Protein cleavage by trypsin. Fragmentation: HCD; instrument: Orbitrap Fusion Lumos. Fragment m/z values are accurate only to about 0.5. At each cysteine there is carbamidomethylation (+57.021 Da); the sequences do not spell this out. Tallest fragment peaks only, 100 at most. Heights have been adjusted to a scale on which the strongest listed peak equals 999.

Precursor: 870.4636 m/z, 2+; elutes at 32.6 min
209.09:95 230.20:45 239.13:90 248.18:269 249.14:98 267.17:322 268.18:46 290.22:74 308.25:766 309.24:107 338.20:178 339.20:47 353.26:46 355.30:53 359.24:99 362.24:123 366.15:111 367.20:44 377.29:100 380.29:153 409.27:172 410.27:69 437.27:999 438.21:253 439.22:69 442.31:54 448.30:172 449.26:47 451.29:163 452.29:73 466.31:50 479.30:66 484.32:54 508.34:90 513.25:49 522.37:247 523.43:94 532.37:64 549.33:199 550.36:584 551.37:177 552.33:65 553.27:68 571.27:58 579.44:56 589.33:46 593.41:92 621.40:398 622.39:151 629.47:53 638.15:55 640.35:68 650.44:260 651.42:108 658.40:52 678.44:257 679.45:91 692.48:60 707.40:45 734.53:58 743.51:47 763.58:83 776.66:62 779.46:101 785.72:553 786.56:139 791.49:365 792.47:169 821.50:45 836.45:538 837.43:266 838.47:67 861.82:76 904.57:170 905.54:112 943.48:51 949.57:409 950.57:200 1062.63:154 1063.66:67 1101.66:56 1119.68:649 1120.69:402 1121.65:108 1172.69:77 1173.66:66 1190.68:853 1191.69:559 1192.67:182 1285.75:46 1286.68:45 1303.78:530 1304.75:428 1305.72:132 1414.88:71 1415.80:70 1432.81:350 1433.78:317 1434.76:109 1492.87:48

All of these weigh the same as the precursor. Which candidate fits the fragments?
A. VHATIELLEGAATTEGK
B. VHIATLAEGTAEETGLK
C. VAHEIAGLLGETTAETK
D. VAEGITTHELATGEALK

VAHEIAGLLGETTAETK (C).

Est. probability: 99%
Identified fragments: b4 437.27 | y12 1190.68 | b3 308.25 | y11 1119.68 | b5 550.36 | y15^2+ 785.72 | y8 836.45 | y13 1303.78 | y13 iso1 1304.75 | y9 949.57 | y11 iso1 1120.69 | b6 621.40 | b8 791.49 | y14 1432.81 | y14 iso1 1433.78 | y2 248.18 | y8 iso1 837.43 | y6 650.44 | b7 678.44 | b4 iso1 438.21 | a5 522.37 | y9 iso1 950.57 | y5 549.33 | b5 iso1 551.37 | a4 409.27 | y4 448.30 | b9 904.57 | b8 iso1 792.47 | y10 1062.63 | b6 iso1 622.39 | b9 iso1 905.54 | y6 iso1 651.42 | y7 779.46 | y3 377.29 | y3-H2O 359.24 | a6 593.41 | b7 iso1 679.45 | y12-H2O 1172.69 | b3-H2O 290.22 | y14-H2O 1414.88 | y10 iso1 1063.66 | y11-H2O 1101.66 | b15 1492.87 | y4 iso1 449.26 | y13-H2O 1285.75 | y2-H2O 230.20